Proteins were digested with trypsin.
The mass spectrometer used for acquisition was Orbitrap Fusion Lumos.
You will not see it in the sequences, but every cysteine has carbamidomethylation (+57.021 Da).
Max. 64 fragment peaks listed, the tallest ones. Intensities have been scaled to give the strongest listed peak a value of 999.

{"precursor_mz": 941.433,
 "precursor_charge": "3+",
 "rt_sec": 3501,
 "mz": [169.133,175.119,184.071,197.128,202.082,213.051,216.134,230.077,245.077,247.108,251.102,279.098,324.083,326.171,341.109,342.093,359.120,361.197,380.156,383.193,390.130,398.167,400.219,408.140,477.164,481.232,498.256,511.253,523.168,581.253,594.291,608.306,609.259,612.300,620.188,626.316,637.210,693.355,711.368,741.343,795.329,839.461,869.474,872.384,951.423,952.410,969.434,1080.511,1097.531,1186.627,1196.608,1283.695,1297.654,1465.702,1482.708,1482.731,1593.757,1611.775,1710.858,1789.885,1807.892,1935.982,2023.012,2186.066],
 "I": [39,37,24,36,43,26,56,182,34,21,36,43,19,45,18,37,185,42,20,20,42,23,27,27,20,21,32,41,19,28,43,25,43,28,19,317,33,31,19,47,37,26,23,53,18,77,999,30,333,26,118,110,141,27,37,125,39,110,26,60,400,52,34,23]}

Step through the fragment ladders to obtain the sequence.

For precursor m/z 941.433 and charge 3+: neutral mass 2821.277 Da.

From the C-terminus, the y series, with water plus one proton (19.018) as its origin:
y1 175.119: +156.101 = R
y2 361.197: +186.078 = W
y3 498.256: +137.059 = H
y4 626.316: +128.060 = Q
y5 741.343: +115.027 = D
y6 872.384: +131.041 = M
y7 969.434: +97.050 = P
y8 1097.531: +128.097 = K
y9 1196.608: +99.077 = V
y10 1297.654: +101.046 = T
y12 1482.731: +185.077 = a gap (could be A + N, or G + Q, in either order)
y13 1611.775: +129.044 = E
y14 1710.858: +99.083 = V
y15 1807.892: +97.034 = P
y16 1935.982: +128.090 = K
y17 2023.012: +87.030 = S
y18 2186.066: +163.054 = Y
Last y ion to MH+: 636.22 = an unresolved gap

The b series is read from the N-terminus and starts from a proton (1.007):
b2 230.077: +229.070 = a gap (could be D + N, in either order)
b3 359.120: +129.043 = E
b5 637.210: +278.090 = a gap (could be D + Y, or F + M, or M + M(+15.99), in either order)

Putting the steps together: <229.070>E<278.090>YSKPVE<185.077>TVKPMDQHWR. This is not a full sequence.

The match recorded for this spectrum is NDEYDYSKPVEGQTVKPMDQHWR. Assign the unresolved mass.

ND weighs 229.070, for the gap of 229.070.
YD weighs 278.090, for the gap of 278.090.
GQ weighs 185.080, for the gap of 185.077.
The peptide's calculated mass is 2821.277 Da.

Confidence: firm, 99%
Labelled peaks: 969.434 = y7, 1807.892 = y15, 1097.531 = y8, 626.316 = y4, 359.120 = b3, 230.077 = b2, 1297.654 = y10, 1482.731 = y12, 1196.608 = y9, 1611.775 = y13, 952.410 = y7-NH3, 1789.885 = y15-H2O, 216.134 = int SK, 872.384 = y6, 1935.982 = y16, 741.343 = y5, 326.171 = int PVE, 202.082 = a2, 279.098 = int YD, 361.197 = y2, 390.130 = int DEY-H2O, 511.253 = int PVEGQ, 1593.757 = y13-H2O, 169.133 = int PV-CO, 795.329 = int PMDQHW, 342.093 = b3-NH3, 175.119 = y1, 251.102 = int YS, 197.128 = int PV, 2023.012 = y17, 245.077 = int DE, 637.210 = b5, 498.256 = y3, 1080.511 = y8-NH3, 612.300 = int PVEGQT, 408.140 = int DEY, 1465.702 = y12-NH3, 213.051 = b2-NH3, 1710.858 = y14, 608.306 = y4-H2O, 2186.066 = y18, 481.232 = y3-NH3, 383.193 = int PVEG, 620.188 = b5-NH3, 523.168 = int DEYD, 341.109 = b3-H2O, 951.423 = y7-H2O